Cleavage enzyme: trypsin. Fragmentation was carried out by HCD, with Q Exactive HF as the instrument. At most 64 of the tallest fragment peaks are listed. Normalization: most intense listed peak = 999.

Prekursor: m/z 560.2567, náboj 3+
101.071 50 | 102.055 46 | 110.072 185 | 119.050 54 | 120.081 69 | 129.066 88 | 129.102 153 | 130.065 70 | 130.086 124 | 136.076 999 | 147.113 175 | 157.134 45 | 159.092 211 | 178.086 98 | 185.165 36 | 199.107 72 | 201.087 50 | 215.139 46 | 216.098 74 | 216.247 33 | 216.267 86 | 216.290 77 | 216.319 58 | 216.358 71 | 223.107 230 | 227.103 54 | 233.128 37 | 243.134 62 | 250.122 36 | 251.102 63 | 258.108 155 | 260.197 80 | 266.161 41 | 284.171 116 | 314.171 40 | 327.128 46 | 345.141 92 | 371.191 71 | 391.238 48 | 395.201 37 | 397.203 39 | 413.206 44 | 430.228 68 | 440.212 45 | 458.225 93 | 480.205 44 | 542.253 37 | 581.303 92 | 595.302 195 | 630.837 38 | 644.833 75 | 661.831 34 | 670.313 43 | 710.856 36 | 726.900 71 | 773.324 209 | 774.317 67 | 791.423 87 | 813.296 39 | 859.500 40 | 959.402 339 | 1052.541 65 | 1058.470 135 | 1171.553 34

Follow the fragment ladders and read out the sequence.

Precursor neutral mass is 1677.748 Da (m/z 560.2567, charge state 3+).

Series: y; read from: C-terminus; start: water plus a proton (19.018):
y1 147.113: +128.095 = K
y2 284.171: +137.058 = H
y4 542.253: +258.082 = perhaps E + E
y5 670.313: +128.060 = Q
y6 773.324: +103.011 = C
y7 959.402: +186.078 = W
y8 1058.470: +99.068 = V
y9 1171.553: +113.083 = L/I
How far from the last y ion to MH+? 507.20 = a gap, not read here

These steps get as far as <507.20>LVWCQ<258.082>HK, leaving the gaps open. Each L may be isoleucine.

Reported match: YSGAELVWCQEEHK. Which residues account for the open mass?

The gap of 507.20 is YSGAE, calculated 507.197.
The gap of 258.082 is EE, calculated 258.085.
The whole peptide comes to 1677.746 Da, against 1677.748 measured.

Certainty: confident
Labelled peaks: 136.076 is immonium Y; 959.402 is y7; 223.107 is a2; 159.092 is immonium W; 773.324 is y6; 110.072 is immonium H; 147.113 is y1; 258.108 is internal QE; 129.102 is y1-H2O; 1058.470 is y8; 130.086 is y1-NH3; 284.171 is y2; 345.141 is internal SGAE; 129.066 is internal GA; 216.098 is internal SGA; 371.191 is internal GAEL; 251.102 is b2; 243.134 is internal EL; 101.071 is immonium Q; 201.087 is internal AE; 215.139 is internal EL-CO; 102.055 is immonium E; 480.205 is y7(2+); 670.313 is y5; 266.161 is y2-H2O; 314.171 is internal AEL; 542.253 is y4; 395.201 is y3-H2O; 1171.553 is y9